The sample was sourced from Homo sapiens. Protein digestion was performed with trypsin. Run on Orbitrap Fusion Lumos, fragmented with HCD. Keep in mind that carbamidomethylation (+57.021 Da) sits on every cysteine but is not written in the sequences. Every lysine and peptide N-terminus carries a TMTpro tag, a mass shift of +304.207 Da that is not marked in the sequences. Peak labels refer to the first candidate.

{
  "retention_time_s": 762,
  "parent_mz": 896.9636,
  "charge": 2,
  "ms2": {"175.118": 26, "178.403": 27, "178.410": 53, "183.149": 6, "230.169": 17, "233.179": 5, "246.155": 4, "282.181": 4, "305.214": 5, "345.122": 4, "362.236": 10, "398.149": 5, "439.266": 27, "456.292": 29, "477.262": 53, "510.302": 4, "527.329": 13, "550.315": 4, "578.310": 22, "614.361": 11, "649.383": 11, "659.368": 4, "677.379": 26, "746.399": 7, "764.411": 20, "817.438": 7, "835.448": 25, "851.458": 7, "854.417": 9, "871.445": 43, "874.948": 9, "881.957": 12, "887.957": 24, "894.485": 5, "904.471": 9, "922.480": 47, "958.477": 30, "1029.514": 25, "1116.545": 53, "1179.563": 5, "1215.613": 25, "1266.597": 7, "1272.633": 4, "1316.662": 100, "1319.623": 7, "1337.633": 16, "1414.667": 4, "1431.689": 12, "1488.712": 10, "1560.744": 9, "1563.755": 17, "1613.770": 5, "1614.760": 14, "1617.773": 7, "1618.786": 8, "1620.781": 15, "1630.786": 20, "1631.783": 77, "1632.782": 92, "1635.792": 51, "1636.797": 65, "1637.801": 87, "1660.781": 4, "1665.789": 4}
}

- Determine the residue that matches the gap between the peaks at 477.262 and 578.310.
  A gap of 101.048 fits threonine (T), residue mass 101.048.

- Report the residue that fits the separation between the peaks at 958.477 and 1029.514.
  Measured gap 71.037 versus residue mass 71.037: a match to alanine (A).

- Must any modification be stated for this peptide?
  No, none to report.

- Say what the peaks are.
  * 175.118 = y1+ +R
* 246.155 = y2+ +A
* 456.292 = y4+ +PL
* 527.329 = y5+ +A
* 614.361 = y6+ +S
* 871.445 = y8+ +PC
* 958.477 = y9+ +S
* 1029.514 = y10+ +A
* 1116.545 = y11+ +S
* 1215.613 = y12+ +V
* 1316.662 = y13+ +T
* 1431.689 = y14+ +D
* 362.236 = b1+ +G
* 477.262 = b2+ +D
* 578.310 = b3+ +T
* 677.379 = b4+ +V
* 764.411 = b5+ +S
* 835.448 = b6+ +A
* 922.480 = b7+ +S
* 1179.563 = b9+ +PC
* 1266.597 = b10+ +S
* 1337.633 = b11+ +A
* 439.266 = y4-NH3+
* 510.302 = y5-NH3+
* 854.417 = y8-NH3+
* 1414.667 = y14-NH3+
* 659.368 = b4-H2O+
* 746.399 = b5-H2O+
* 817.438 = b6-H2O+
* 904.471 = b7-H2O+
* 1319.623 = b11-H2O+
* 550.315 = a3+
* 649.383 = a4+
* 894.485 = a7+
* 887.957 = precursor-H2O++
* 282.181 = internal APL
* 345.122 = internal SPC
* 305.214 = whole tag

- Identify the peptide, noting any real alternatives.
  GDTVSASPCSAPLAR
Posterior probability: 99%

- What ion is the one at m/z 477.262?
  At m/z 477.262: b2+, corresponding to the first 2 residues (GD), charge 1+.

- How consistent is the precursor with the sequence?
  The m/z should be 896.9628 in theory, so the error is +0.9 ppm.

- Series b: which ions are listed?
  b1, b2, b3, b4, b5, b6, b7, b9, b10 and b11.

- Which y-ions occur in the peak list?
  y1, y2, y4, y5, y6, y8, y9, y10, y11, y12, y13 and y14.